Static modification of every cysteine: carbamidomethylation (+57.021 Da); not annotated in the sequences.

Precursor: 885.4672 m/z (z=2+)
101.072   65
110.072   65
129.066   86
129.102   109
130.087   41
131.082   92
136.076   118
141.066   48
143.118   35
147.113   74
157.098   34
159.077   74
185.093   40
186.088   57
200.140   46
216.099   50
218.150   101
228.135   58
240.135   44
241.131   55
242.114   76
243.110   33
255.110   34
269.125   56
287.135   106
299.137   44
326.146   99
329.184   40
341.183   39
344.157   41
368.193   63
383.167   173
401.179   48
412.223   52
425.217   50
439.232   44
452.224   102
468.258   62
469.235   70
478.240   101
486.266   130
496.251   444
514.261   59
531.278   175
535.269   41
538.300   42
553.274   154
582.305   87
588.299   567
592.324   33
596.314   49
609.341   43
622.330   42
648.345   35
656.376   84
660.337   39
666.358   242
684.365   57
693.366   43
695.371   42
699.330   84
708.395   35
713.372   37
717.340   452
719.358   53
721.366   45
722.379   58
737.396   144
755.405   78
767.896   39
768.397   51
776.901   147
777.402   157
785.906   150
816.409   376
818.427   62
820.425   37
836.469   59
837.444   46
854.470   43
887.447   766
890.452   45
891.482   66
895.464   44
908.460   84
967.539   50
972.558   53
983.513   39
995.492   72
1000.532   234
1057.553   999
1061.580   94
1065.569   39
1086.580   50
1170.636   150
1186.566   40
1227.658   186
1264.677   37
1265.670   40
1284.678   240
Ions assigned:
* 101.072 = internal GA-CO
* 129.066 = internal GA
* 129.102 = y1-H2O
* 130.087 = y1-NH3
* 131.082 = internal GT-CO
* 141.066 = internal GT-H2O
* 147.113 = y1
* 157.098 = internal PS-CO
* 159.077 = internal GT
* 185.093 = internal PS
* 186.088 = internal GAG
* 200.140 = y2-H2O
* 216.099 = internal GTG
* 218.150 = y2
* 228.135 = internal GGL
* 242.114 = internal GPS
* 287.135 = internal GAGT
* 329.184 = y3-H2O
* 531.278 = y5
* 588.299 = y6
* 660.337 = b15-NH3++
* 684.365 = y15-H2O++
* 693.366 = y15++
* 699.330 = y7-H2O
* 713.372 = b8
* 717.340 = y7
* 785.906 = y18++
* 816.409 = y8
* 887.447 = y9
* 983.513 = y10-NH3
* 1000.532 = y10
* 1057.553 = y11
* 1170.636 = y12
* 1227.658 = y13
* 1284.678 = y14
Match: [Carbamyl]-RGAGTGGLGLAVEGPSEAK
Confidence in the match: very likely, 90%
Alternatives: none found
Precursor error: +7.4 ppm
Bond coverage: 14 of 18
From protein: Filamin-A (FLNA, P21333)
Position in protein: 1381-1399
Precursor neutral mass: 1768.920 Da
Order not shown by the fragments: G2-G4, P15-E17

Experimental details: The sample material stems from Homo sapiens. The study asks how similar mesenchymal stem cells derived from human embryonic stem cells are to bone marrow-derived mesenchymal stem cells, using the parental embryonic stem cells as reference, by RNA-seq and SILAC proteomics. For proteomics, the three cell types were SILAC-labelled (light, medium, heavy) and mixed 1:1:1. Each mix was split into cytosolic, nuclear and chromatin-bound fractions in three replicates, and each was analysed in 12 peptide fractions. The sample: material: cultured cells; method: SILAC triplex (light, medium, heavy), Q Exactive HCD DDA; mixed cell types: embryonic stem cells, embryonic stem cell-derived MSC, bone marrow-derived MSC; extract: cytosolic protein fraction; fraction: 2. MS/MS fragmentation: HCD.